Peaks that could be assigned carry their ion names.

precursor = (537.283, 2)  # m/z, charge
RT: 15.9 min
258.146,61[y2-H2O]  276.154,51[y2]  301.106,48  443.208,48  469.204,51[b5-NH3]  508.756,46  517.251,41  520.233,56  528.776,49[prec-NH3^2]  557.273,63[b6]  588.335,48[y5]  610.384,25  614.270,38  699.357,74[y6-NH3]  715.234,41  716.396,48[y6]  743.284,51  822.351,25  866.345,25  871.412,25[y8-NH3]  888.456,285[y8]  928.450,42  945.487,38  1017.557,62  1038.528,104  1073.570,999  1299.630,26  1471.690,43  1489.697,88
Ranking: {"GKGDQAQIEK": "firm, 99%"}
Elemental formula: C44H76N14O17
Calculated monoisotopic mass: 1072.5513 Da
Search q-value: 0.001

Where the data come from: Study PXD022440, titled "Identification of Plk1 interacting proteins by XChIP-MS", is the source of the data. Species sampled: Xenopus laevis. The sample: material: chromatin immunoprecipitate from sperm nuclei replicated in egg extract; extract: formaldehyde cross-linked chromatin immunoprecipitation, in-gel tryptic digest. Proteins were subjected to digestion with trypsin. Acquired on TripleTOF 4600.